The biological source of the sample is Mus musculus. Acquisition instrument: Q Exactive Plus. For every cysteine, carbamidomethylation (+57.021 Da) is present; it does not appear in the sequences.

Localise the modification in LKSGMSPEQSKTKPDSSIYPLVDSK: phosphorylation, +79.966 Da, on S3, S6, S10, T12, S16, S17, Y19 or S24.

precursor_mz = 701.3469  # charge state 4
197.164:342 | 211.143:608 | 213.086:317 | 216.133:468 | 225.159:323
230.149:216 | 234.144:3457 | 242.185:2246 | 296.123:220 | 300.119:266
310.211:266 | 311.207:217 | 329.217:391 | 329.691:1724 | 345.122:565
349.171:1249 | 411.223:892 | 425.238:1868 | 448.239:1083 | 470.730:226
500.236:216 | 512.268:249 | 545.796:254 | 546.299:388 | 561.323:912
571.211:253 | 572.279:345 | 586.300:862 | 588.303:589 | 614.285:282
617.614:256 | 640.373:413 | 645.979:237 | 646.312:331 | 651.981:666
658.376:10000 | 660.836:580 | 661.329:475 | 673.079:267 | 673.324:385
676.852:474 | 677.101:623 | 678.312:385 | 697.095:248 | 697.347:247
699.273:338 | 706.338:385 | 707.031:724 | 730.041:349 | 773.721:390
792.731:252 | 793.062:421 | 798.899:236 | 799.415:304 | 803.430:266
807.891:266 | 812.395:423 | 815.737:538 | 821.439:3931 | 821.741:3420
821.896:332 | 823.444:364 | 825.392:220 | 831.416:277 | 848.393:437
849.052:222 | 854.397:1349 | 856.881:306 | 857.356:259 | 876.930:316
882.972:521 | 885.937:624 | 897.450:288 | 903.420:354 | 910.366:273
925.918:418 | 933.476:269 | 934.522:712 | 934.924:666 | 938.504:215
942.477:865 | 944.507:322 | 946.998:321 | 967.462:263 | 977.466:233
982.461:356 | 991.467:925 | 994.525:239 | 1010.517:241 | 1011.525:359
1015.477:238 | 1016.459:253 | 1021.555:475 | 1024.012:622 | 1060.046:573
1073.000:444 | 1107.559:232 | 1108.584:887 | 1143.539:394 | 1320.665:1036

Modification at S6 explains b3 at 329.217, y22+++ at 825.392 and y20++ at 1143.539; modification at S3 does not. A fit to y19+++ at 707.031, y16++ at 882.972 and y19++ at 1060.046 is obtained with S6 and not with S10. With the modification on S6 there is a fit to y19+++ at 707.031, y16++ at 882.972 and y19++ at 1060.046; with it on T12 there is not. S6 is the site: LKSGMS[Phospho]PEQSKTKPDSSIYPLVDSK.

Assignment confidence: secure, 98%
Fragment matches:
658.376: y6
821.439: y7
234.144: y2
242.185: b2
425.238: internal PLVD
329.691: y6++
854.397: y23+++
349.171: y3
448.239: y4
1320.665: y12
991.467: b18++
561.323: y5
411.223: y7++
1108.584: y10
942.477: b18-H3PO4++
586.300: b6-H3PO4
707.031: y19+++
934.522: y8
934.924: b17++
885.937: b17-H3PO4++
677.101: precursor-H3PO4++++ isotope
1024.012: b19-H3PO4++
211.143: internal PL
660.836: y12++
1060.046: y19++
882.972: y16++
661.329: y12++ isotope
1021.555: y9
676.852: precursor-H3PO4++++
216.133: y2-H2O
1073.000: b19++
812.395: b8-H3PO4
925.918: b17-H2O++
1143.539: y20++
329.217: b3
673.324: y24++++ isotope
1011.525: y18++
982.461: b18-H2O++
225.159: b2-NH3
946.998: y17++
213.086: internal PD
910.366: b8
673.079: y24++++
310.211: internal PLV
300.119: internal PDS
803.430: y7-H2O
545.796: y10-H2O++
512.268: internal PLVDS
798.899: b15-H3PO4++
470.730: b9-H3PO4++
825.392: y22+++
311.207: b3-H2O
230.149: internal KT
500.236: internal PDSSI